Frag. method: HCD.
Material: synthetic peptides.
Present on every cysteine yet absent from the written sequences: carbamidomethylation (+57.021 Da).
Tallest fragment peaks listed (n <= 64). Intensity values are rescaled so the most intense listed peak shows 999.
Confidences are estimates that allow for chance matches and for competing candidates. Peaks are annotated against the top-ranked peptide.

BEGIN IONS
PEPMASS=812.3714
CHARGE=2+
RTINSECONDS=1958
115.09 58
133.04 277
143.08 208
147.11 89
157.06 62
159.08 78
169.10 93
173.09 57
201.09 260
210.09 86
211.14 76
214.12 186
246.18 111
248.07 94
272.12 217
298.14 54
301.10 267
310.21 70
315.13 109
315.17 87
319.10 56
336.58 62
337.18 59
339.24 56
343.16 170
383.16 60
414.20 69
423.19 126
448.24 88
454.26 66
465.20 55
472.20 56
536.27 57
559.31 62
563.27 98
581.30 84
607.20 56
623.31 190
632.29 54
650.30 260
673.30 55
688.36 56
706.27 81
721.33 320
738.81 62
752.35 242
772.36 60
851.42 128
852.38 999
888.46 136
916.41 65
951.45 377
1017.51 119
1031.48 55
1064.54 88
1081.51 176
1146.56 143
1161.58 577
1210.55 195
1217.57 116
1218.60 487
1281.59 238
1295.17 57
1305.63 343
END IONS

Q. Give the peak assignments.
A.
m/z 147.11: y1+ +K
m/z 246.18: y2+ +V
m/z 448.24: y4+ +SD
m/z 563.27: y5+ +D
m/z 650.30: y6+ +S
m/z 721.33: y7+ +A
m/z 852.38: y8+ +M
m/z 951.45: y9+ +V
m/z 1064.54: y10+ +L
m/z 1161.58: y11+ +P
m/z 581.30: y11++
m/z 1218.60: y12+ +G
m/z 1305.63: y13+ +S
m/z 159.08: b2+ +AS
m/z 319.10: b3+ +C
m/z 673.30: b7+
m/z 772.36: b8+ +V
m/z 632.29: y6-H2O+
m/z 301.10: b3-H2O+
m/z 211.14: int(PL)
m/z 248.07: int(SC)
m/z 310.21: int(PLV)
m/z 133.04: imm C(cam)

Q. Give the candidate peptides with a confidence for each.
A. ASCSGPLVMASDSDVK (confidence 0.99)

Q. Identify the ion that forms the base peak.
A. The signal at m/z 852.38 corresponds to y8+, namely the last 8 residues (MASDSDVK), charge 1+.

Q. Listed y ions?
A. y1, y2, y4, y5, y6, y7, y8, y9, y10, y11, y12 and y13.

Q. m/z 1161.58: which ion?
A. Peak m/z 1161.58 -> y11+: the last 11 residues (PLVMASDSDVK), charge 1+.

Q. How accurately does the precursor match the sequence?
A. Calc. m/z 812.3713, error +0.1 ppm.